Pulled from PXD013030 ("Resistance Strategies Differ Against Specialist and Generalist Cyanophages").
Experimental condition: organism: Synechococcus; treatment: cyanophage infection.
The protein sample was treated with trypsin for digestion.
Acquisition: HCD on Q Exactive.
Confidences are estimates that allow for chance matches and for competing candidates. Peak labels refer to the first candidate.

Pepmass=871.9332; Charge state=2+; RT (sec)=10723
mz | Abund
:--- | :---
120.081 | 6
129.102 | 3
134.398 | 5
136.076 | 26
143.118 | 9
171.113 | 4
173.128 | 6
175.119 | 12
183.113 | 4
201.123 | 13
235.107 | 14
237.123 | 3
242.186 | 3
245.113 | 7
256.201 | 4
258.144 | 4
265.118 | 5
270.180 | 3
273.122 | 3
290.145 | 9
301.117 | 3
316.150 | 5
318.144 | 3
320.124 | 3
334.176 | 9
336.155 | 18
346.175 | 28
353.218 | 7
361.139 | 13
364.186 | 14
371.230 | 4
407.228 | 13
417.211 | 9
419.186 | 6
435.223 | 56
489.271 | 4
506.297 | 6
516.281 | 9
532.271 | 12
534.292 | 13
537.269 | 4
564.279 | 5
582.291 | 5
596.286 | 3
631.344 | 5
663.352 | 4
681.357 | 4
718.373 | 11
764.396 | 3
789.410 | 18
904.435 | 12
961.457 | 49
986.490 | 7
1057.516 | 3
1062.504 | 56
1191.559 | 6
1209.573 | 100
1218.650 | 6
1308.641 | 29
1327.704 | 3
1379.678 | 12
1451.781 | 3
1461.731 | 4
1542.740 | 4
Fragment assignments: 175.119 [y(1)], 290.145 [y(2)], 631.344 [y(5)], 718.373 [y(6)], 789.410 [y(7)], 904.435 [y(8)], 961.457 [y(9)], 1062.504 [y(10)], 1209.573 [y(11)], 1308.641 [y(12)], 1379.678 [y(13)], 1542.740 [y(14)], 201.123 [b(2)], 364.186 [b(3)], 435.223 [b(4)], 534.292 [b(5)], 681.357 [b(6)], 273.122 [y(2)-NH3], 1191.559 [y(11)-H2O], 596.286 [y(11)-H2O++], 183.113 [b(2)-H2O], 346.175 [b(3)-H2O], 417.211 [b(4)-H2O], 516.281 [b(5)-H2O], 663.352 [b(6)-H2O], 764.396 [b(7)-H2O], 173.128 [a(2)], 407.228 [a(4)], 506.297 [a(5)], 143.118 [int. AV-CO], 171.113 [int. AV], 235.107 [int. YA], 237.123 [int. TY-CO], 265.118 [int. TY], 318.144 [int. TYA-H2O], 334.176 [int. YAV], 336.155 [int. TYA], 120.081 [imm(F)], 136.076 [imm(Y)]
Top candidate: VTYAVFTGDASILDDR, 99%
Mods: none
Calculated monoisotopic mass: 1741.8523 Da
Error: -0.2 ppm
Intensity explained: 83%
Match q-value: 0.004
Neutral mass: 1741.852 Da
Stretches of unproven order: V1-T2, I12-D14